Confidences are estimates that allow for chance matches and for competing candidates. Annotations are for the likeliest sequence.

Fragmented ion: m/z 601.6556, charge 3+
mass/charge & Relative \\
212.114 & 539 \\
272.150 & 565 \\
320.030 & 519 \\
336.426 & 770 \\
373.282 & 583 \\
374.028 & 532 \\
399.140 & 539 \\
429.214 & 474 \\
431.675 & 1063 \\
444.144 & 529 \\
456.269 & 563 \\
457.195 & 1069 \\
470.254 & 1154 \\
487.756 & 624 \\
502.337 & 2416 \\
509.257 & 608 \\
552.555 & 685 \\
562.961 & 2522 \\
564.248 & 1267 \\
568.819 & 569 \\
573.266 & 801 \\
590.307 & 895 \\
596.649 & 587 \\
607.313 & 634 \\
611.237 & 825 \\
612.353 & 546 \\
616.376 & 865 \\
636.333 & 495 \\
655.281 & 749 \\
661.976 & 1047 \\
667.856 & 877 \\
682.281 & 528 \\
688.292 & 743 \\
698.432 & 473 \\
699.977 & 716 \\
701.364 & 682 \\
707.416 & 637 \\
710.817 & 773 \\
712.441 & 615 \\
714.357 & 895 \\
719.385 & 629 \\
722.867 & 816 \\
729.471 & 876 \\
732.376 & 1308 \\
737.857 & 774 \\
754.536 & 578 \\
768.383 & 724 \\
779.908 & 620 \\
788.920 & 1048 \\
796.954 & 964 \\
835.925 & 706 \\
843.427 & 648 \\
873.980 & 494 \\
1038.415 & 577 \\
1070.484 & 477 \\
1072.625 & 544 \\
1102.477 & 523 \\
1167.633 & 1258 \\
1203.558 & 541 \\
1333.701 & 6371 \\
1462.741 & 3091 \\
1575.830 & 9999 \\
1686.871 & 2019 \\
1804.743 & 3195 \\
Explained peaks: y4 at 502.34, y5 at 616.38, y6 at 729.47, y11 at 1333.70, y12 at 1462.74, y13 at 1575.83, y6-NH3 at 712.44, y12-H2O 2+ at 722.87, y13-NH3 2+ at 779.91, y14-NH3 at 1686.87
Candidate sequences: {"VQIEMMNDILNQVKK": "probable"}
Modifications: none
Mass error: +1.1 ppm
Intensity explained: 39%
Order taken from the database: V1-Q2, M5-I9, Q12-K15

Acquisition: Sample origin: Flavobacterium johnsoniae. Proteins were subjected to digestion with trypsin. Instrument used: timsTOF Pro.